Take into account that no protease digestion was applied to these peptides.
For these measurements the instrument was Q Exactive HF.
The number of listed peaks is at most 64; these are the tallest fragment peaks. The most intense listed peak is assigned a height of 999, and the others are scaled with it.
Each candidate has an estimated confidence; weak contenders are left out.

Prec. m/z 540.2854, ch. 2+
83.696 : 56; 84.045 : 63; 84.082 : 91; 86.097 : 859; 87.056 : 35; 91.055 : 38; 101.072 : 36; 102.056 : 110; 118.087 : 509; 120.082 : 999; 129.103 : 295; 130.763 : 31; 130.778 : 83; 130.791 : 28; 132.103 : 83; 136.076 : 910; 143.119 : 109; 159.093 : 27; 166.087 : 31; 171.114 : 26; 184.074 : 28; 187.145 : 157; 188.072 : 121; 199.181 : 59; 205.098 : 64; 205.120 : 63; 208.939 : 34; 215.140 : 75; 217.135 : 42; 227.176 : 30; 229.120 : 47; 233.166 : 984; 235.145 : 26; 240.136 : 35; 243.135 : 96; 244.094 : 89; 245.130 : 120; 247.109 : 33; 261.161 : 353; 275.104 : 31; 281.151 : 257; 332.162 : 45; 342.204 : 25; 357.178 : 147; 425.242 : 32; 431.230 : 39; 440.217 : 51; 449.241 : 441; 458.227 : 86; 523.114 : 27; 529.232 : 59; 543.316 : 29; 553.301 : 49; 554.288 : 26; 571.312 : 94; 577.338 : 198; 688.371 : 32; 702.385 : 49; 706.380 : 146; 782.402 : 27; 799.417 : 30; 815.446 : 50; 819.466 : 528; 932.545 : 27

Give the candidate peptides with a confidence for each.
{"TLNELVEYV": "very high"}

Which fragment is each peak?
136.08 [immonium Y] | 86.10 [immonium L/I] | 118.09 [y1] | 281.15 [y2] | 187.15 [a2] | 357.18 [internal-LNE] | 102.06 [immonium E] | 571.31 [b5] | 458.23 [b4] | 215.14 [b2] | 84.05 [immonium E-H2O] | 440.22 [b4-H2O] | 553.30 [b5-H2O] | 87.06 [immonium N] | 799.42 [b7] | 543.32 [a5] | 782.40 [b7-NH3] | 554.29 [b5-NH3] | 342.20 [internal-ELV]